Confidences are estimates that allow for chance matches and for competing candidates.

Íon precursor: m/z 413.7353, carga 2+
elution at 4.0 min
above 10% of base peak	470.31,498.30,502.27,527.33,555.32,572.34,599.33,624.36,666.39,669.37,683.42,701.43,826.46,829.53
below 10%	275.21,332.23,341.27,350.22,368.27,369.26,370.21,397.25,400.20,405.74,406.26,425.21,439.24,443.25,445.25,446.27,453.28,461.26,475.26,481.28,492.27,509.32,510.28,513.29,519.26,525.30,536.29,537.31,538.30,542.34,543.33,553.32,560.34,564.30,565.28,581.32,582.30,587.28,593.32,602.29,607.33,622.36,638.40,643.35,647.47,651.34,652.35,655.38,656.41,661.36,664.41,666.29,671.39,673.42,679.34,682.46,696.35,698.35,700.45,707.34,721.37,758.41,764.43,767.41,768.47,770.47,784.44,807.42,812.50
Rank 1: ARPGGAAAR
How sure: probable, 90%
PTMs: none
Theoretical neutral mass: 825.4569 Da
Precursor error: -1.1 ppm
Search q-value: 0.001
Source protein: DDHD domain containing 1 (Ddhd1, F8WIJ5)
Protein positions: 133-141
Neutral mass: 825.456 Da
Order taken from the database: A1-R2
Peak identities:
| m/z | ion |
|---|---|
| 439.24 | b(5) |
| 445.25 | y(5) |
| 492.27 | b(6)-18 |
| 502.27 | y(6) |
| 510.28 | b(6) |
| 553.32 | a(7) |
| 581.32 | b(7) |
| 582.30 | y(7)-17 |
| 599.33 | y(7) |
| 624.36 | a(8) |
| 652.35 | b(8) |
| 826.46 | precursor |

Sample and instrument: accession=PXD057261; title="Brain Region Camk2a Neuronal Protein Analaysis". Source species: Mus musculus. Conditions of this sample: extract: BONCAT-labelled protein enrichment (DBCO beads). Digestion protease: trypsin. Mass spectrometer used: timsTOF Pro.